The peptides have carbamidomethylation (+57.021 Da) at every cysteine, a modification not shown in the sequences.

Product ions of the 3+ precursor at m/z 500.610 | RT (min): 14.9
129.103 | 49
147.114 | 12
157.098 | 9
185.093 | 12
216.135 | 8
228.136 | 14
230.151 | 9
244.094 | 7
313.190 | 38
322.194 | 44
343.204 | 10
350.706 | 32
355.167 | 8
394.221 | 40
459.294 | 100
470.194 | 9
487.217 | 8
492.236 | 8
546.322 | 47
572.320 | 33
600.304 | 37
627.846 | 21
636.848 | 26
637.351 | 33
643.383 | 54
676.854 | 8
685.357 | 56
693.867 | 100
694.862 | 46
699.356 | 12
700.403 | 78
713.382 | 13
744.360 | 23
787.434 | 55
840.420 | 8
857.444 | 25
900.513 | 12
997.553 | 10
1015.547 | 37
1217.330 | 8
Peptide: INEKDISGPSPSKK (near certain, 99%)
Modified residues: none
Calculated mass: 1498.7991 Da
Protein match: Methylthioribulose-1-phosphate dehydratase (APIP, Q96GX9)
Taxon: Homo sapiens
Matched peaks:
693.867: y13++
459.294: y4
700.403: y7
685.357: y13-NH3++
787.434: y8
643.383: y6
129.103: y1-H2O
546.322: y5
322.194: y6++
394.221: y8++
313.190: y6-H2O++
1015.547: y10
600.304: b5
572.320: y11++
637.351: y12++ iso1
350.706: y7++
636.848: y12++
857.444: b8
627.846: y12-H2O++
228.136: b2
713.382: b6
900.513: y9
185.093: internal PS
147.114: y1
230.151: y4++
157.098: internal PS-CO
840.420: b8-NH3
487.217: internal NEKD
216.135: internal SK
244.094: internal NE

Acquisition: Taxonomy: Homo sapiens. Ions fragmented via HCD.